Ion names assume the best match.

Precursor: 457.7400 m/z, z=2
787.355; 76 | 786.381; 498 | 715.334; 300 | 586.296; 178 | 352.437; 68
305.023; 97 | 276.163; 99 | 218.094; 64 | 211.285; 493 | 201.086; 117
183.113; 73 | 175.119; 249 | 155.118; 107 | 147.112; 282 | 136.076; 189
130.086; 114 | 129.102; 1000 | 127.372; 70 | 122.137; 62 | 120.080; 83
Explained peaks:
mz,ion
175.12,y(1)+
276.16,y(2)+
586.30,y(4)+
715.33,y(5)+
786.38,y(6)+
183.11,b(2)-NH3+
120.08,imm F
136.08,imm Y
First choice: KAEFYTR
Confidence: 99%
Modifications: none | Chemical formula: C42H63N11O12 | Calculated monoisotopic mass: 913.4658 Da | Mass error: -0.3 ppm | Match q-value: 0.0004 | Species: Bacillus subtilis | Order not shown by the fragments: F4-Y5

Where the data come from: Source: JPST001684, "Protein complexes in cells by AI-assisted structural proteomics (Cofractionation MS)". Organism: Bacillus subtilis subsp. subtilis str. 168. The sample: strain: 168. The peptides come from proteins digested with trypsin. Run on Q Exactive.